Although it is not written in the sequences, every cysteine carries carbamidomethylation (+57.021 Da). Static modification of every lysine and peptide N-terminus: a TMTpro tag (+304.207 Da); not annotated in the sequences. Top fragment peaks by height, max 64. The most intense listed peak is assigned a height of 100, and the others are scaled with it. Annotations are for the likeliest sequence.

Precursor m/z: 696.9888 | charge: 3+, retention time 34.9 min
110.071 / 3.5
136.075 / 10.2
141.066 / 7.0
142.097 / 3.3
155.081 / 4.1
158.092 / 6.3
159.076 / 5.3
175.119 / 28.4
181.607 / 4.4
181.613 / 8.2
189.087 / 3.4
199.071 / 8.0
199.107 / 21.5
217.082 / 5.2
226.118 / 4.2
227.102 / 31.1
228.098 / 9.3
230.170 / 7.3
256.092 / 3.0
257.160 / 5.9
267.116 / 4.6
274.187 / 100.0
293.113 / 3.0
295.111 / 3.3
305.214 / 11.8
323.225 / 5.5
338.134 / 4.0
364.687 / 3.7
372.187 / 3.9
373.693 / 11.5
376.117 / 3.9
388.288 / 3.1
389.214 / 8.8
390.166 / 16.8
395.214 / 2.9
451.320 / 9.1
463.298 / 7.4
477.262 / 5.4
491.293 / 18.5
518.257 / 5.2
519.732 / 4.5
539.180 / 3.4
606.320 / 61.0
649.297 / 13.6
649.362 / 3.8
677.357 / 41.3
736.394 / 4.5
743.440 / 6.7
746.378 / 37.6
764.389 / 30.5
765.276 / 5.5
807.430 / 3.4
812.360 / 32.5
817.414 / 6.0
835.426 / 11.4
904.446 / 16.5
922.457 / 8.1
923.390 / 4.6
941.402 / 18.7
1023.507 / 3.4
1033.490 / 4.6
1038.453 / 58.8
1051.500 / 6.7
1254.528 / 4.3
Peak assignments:
  274.187 y2
  606.320 b2
  1038.453 y8
  677.357 b3
  746.378 b4-H2O
  812.360 y6
  227.102 int(EP)
  764.389 b4
  175.119 y1
  199.107 int(EP-CO)
  941.402 y7
  491.293 b1
  390.166 int(PEY)
  904.446 b6-H2O
  649.297 y5
  305.214 intact tag
  835.426 b5
  136.075 immonium Y
  389.214 y3
  922.457 b6
  199.071 int(SE-H2O)
  463.298 a1
  141.066 int(AS-H2O)
  1051.500 b7
  158.092 y1-NH3
  817.414 b5-H2O
  257.160 y2-NH3
  765.276 int(PEYMED)
  159.076 int(AS)
  217.082 int(SE)
  518.257 y4
  923.390 y7-H2O
  1033.490 b7-H2O
  267.116 int(YM-CO)
  736.394 a4
  519.732 y8^2
  1254.528 y10
  376.117 int(MED)
  372.187 y3-NH3
  649.362 a3
  189.087 int(SE-CO)
  1023.507 a7
  539.180 int(YMED)
  807.430 a5
  295.111 int(YM)
  293.113 int(EY)
Peptide call: WDASASEPEYMEDVR, 99%
Monoisotopic mass: 2087.9431 Da
Precursor mass error: +0.7 ppm
Bond coverage: 14 of 14
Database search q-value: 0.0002
Protein: Mitofusin-1 (MFN1, Q8IWA4)
Position in protein: 239-253
Organism: Homo sapiens
Order not shown by the fragments: none

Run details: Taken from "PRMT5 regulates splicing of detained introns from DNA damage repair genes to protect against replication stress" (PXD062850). The sample is from Homo sapiens. Urea lysis, reduction and alkylation, chloroform-methanol precipitation, LysC/trypsin digestion, TMT labelling, basic pH reversed-phase fractionation (96 concatenated to 24, 12 analysed), LC-MS/MS on Orbitrap Eclipse. Recorded for this sample: material: Merkel cell carcinoma cells. The sample was digested using trypsin. Setup: Orbitrap Eclipse, HCD.